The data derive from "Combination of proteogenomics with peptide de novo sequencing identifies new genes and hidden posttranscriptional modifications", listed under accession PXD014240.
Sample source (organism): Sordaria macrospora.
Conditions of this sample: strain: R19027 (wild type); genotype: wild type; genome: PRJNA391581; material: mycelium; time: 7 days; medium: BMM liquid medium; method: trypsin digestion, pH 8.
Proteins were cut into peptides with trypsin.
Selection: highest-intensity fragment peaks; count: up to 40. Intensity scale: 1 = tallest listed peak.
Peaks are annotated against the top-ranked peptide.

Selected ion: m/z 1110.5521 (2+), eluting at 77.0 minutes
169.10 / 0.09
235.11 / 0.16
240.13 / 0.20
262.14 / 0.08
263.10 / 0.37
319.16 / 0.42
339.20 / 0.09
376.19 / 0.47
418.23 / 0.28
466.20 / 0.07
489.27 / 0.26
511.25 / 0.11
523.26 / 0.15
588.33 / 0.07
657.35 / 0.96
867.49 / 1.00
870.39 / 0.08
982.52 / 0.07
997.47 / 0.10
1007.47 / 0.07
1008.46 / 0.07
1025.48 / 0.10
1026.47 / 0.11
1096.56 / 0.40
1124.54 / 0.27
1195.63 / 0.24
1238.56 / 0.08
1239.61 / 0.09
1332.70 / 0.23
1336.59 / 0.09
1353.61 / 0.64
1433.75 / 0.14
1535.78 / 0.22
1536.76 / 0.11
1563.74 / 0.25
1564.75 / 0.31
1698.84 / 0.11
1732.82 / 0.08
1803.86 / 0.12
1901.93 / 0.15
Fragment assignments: 867.49: y9, 657.35: y7, 1353.61: b11, 376.19: b3, 319.16: y3, 1096.56: y11, 263.10: b2, 1564.75: b13+i, 418.23: y4, 1124.54: b9, 489.27: y5, 1563.74: b13, 1195.63: y12, 1332.70: y13, 240.13: internal PAA, 235.11: a2, 523.26: b4, 1901.93: b17, 1433.75: y14, 511.25: internal PAAVGD, 1025.48: b8, 997.47: a8, 1336.59: b11-NH3, 169.10: internal PA, 339.20: internal PAAV, 262.14: y2, 870.39: b7-H2O, 466.20: internal HVND, 982.52: y10, 1007.47: b8-H2O
Candidates, best first:
#1 DFLFYTTHVNDPLPAAVGDK (prob. 0.99)
Calculated mass: 2219.0899 Da; Intensity explained: 88%; Backbone bonds with an ion: 14 of 19; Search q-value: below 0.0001; Source protein: 2,2-dialkylglycine decarboxylase (SMACR_07315, A0A8S8ZDS0); Position in protein: 385-404; Organism: Sordaria macrospora; Measured neutral mass: 2219.090 Da; Order not fixed by the main ion series: D1-F2, Y5-T6, P12-L13, P14-A15, D19-K20